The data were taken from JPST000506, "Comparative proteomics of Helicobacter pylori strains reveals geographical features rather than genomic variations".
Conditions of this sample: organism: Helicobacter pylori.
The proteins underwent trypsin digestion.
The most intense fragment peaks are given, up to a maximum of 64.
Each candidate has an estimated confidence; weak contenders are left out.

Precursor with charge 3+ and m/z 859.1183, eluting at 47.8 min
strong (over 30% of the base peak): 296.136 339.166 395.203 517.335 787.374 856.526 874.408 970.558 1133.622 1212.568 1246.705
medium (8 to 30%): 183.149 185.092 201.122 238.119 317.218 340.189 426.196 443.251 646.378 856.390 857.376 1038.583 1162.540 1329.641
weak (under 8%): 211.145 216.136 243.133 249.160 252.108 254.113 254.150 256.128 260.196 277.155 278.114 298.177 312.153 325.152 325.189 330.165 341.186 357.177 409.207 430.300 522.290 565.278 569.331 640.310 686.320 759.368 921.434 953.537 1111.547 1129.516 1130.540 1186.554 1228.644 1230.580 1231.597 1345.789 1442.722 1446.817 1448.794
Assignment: TH[Carbamidomethyl]VTSGFSPSATVLYNPIESIGLK (45%) or [Carbamidomethyl]-THVTSGFSPSATVLYNPIESIGLK (25%)
The site of the modification is ambiguous.
Ion assignments, taking the likeliest candidate:
m/z 874.408: b8
m/z 1133.622: y10
m/z 856.526: y8
m/z 1246.705: y11
m/z 970.558: y9
m/z 1212.568: b12-18
m/z 787.374: b7
m/z 296.136: b2
m/z 517.335: y5
m/z 395.203: b3
m/z 185.092: internal SP
m/z 317.218: y3
m/z 856.390: b8-18
m/z 646.378: y6
m/z 183.149: internal PI-28
m/z 443.251: internal IESI
m/z 238.119: internal PSA-18
m/z 1329.641: b13
m/z 340.189: internal PIE
m/z 201.122: internal VT
m/z 1129.516: b11
m/z 357.177: internal PSAT
m/z 249.160: internal LY-28
m/z 330.165: internal IES
m/z 640.310: b6
m/z 256.128: internal PSA
m/z 1446.817: y13
m/z 430.300: y4
m/z 243.133: internal IE
m/z 1345.789: y12
m/z 1442.722: b14
m/z 278.114: internal YN
m/z 277.155: internal LY
m/z 565.278: b11^2
m/z 1230.580: b12
m/z 569.331: internal PSATVL
m/z 260.196: y2
m/z 211.145: internal PI
m/z 953.537: y9-17
m/z 1228.644: y23-18^2
m/z 325.189: internal NPI